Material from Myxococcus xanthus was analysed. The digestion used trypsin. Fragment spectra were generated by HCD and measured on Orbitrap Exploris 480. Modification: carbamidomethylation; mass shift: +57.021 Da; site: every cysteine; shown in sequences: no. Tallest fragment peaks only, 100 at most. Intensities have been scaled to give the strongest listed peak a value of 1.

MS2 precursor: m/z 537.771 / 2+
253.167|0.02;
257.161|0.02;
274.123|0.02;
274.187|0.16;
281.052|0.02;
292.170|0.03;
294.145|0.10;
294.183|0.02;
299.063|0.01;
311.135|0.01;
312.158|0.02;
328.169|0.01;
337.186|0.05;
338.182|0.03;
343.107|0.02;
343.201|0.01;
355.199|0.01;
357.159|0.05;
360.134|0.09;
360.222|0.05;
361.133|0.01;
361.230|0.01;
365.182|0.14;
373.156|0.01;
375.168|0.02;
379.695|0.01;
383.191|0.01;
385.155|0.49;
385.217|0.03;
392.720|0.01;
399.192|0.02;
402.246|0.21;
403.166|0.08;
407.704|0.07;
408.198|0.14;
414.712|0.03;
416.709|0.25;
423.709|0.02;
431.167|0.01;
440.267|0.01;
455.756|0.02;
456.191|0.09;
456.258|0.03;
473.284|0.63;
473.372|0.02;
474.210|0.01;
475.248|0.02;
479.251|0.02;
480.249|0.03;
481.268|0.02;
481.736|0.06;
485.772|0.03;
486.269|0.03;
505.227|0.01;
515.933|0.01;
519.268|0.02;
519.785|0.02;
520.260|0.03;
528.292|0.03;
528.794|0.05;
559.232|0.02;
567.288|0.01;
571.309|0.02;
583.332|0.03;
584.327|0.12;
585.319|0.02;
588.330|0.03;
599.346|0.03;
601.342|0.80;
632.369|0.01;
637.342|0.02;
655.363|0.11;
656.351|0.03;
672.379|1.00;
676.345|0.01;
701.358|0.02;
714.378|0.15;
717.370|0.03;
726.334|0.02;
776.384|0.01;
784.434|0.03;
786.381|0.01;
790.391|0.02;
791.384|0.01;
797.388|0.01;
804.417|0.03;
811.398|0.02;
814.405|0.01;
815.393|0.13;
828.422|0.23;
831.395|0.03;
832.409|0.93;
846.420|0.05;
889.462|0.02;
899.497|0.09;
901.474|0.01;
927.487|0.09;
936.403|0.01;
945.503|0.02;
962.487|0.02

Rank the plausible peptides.
ELCAQAQVR (prob. 99%)

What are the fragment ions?
* 257.161 = y2-NH3
* 274.123 = internal LC
* 274.187 = y2
* 360.134 = internal CAQ
* 375.168 = a3
* 385.155 = b3-H2O
* 385.217 = y3-NH3
* 402.246 = y3
* 403.166 = b3
* 408.198 = y7-NH3++
* 416.709 = y7++
* 456.191 = b4-H2O
* 456.258 = y4-NH3
* 473.284 = y4
* 601.342 = y5
* 672.379 = y6
* 832.409 = y7
* 945.503 = y8
Probably co-isolated: LRSEIDNVK, charge 2, m/z 537.30; its peaks: y3 360.222, y4 475.248, b4 486.269, b6 714.378, b7 828.422, b8 927.487